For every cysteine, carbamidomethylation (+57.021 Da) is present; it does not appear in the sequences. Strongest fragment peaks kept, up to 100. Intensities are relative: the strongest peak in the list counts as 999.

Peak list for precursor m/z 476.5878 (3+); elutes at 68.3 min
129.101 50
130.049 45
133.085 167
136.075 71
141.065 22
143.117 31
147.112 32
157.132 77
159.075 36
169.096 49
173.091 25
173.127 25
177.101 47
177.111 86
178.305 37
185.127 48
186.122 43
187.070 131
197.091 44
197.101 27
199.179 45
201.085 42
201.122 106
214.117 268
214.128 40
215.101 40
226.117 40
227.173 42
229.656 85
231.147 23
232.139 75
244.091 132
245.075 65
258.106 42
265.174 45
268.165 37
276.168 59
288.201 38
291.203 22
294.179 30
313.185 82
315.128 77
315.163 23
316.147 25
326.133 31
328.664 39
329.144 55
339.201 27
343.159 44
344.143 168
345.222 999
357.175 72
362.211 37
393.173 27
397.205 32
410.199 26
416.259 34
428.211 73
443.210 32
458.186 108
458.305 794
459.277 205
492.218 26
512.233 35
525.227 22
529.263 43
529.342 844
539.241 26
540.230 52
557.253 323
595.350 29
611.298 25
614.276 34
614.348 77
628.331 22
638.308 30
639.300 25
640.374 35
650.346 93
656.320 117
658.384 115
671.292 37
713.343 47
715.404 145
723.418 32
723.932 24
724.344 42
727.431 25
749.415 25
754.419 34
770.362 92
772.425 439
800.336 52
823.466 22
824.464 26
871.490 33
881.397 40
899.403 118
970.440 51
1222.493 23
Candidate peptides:
1. VNVDEVGGEALGRL (confidence 99%)
Mods: none; Formula: C60H102N18O22; Calculated mass: 1426.7416 Da; Matched intensity: 72%; Cleavages seen: 11 of 13; Source protein: Hemoglobin subunit beta (HBB, P68871); Taxon: Homo sapiens; Stretches of unproven order: V1-N2, R13-L14
Fragment annotation: internal AL-CO 157.13, internal GE-CO 159.08, internal EA-CO 173.09, internal AL 185.13, a2 186.12, internal GE 187.07, b2-NH3 197.09, internal EA 201.09, b2 214.12, internal GR 214.13, internal VD 215.10, y4^2+ 229.66, internal GGE 244.09, internal DE 245.08, internal GEA 258.11, y5^2+ 265.17, y2 288.20, b3 313.19, internal GGEA 315.13, internal VDE-H2O 326.13, internal NVD 329.14, internal EVGG 343.16, internal VDE 344.14, y3 345.22, b4-H2O 410.20, b4 428.21, internal VDEV 443.21, internal NVDE 458.19, y4 458.31, y5 529.34, b5-H2O 539.24, b5-NH3 540.23, b5 557.25, b6-H2O 638.31, b6-NH3 639.30, y6-H2O 640.37, b6 656.32, y6 658.38, b7 713.34, y7 715.40, y8-H2O 754.42, b8 770.36, y8 772.43, y9 871.49, b9-H2O 881.40, b9 899.40, b10 970.44

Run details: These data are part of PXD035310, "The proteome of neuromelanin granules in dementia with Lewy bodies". The sample is from Homo sapiens. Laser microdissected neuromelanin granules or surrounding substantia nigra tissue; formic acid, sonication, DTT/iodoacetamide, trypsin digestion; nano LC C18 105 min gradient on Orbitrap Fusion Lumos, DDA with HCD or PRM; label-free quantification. Digested with trypsin. Instrument: Orbitrap Fusion Lumos; fragmentation: HCD.